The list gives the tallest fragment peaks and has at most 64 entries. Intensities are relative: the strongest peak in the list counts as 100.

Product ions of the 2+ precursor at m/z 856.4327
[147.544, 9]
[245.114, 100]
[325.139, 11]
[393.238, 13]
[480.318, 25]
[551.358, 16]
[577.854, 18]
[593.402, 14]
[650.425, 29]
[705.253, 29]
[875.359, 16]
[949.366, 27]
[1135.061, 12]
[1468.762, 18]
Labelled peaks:
- 245.114: y2 +PE
- 949.366: y8
- 480.318: b5
- 593.402: b6 +I
Best hit: LGIPVIAVVDTNC[Carbamidomethyl]DPE (0.90)
Modifications: carbamidomethylation on C13; Formula: C74H122N18O26S; Share of listed intensity explained: 49%; Backbone bonds with an ion: 4 of 15; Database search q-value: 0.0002; Protein's organism: Ferrimicrobium acidiphilum; Neutral mass: 1710.851 Da; Peptide ends: one end was not made by the enzyme; Order taken from the database: L1-V5, A7-V8, V9-D14, P15-E16

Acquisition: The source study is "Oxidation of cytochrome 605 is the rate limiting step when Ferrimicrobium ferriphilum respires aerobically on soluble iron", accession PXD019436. Species: Ferrimicrobium acidiphilum DSM 19497. Recorded for this sample: strain: DSM 19497; material: cells. The proteins underwent trypsin digestion. Fragmentation: HCD; instrument: Orbitrap Fusion.